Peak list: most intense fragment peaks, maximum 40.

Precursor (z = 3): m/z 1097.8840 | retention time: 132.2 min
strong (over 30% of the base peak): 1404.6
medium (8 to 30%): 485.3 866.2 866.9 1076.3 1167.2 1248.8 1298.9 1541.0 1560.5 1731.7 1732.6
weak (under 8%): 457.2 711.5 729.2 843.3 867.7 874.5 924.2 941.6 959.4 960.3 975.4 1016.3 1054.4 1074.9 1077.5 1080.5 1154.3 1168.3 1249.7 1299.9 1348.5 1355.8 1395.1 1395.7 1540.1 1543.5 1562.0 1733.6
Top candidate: IVGSQPLTYGQSITDPC[Carbamidomethyl]LGWEDTERLVEK
Match confidence: strong, 90%
PTMs: carbamidomethylation on C17
Elemental formula: C144H227N37O49S
Mass error: +5.2 ppm
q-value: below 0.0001
Source protein: Phospho-2-dehydro-3-deoxyheptonate aldolase, Trp-sensitive (aroH, P00887)
Measured neutral mass: 3290.630 Da
Stretches of unproven order: I1-V2, G3-Q5, S12-T14, P16-D22, T23-K29
Peaks accounted for: 457.2 = a5, 485.3 = b5, 866.9 = y14^2+, 874.5 = y7, 924.2 = y15^2+, 941.6 = b9-H2O, 959.4 = b9, 960.3 = b9 13C, 1016.3 = b10, 1074.9 = y18^2+, 1167.2 = y20^2+, 1248.8 = y21^2+, 1298.9 = y22^2+, 1355.8 = y23^2+, 1395.1 = y24-H2O^2+, 1404.6 = y24^2+, 1540.1 = y27^2+, 1560.5 = b15, 1731.7 = y14, 1732.6 = y14 13C

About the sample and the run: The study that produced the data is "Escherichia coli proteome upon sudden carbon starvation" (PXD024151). Derived from Escherichia coli. Conditions of this sample: material: cells. Proteins were cut into peptides with trypsin. Run on LTQ Orbitrap Elite, fragmented with CID. Fragments were measured at unit resolution, so match them within 0.5 m/z.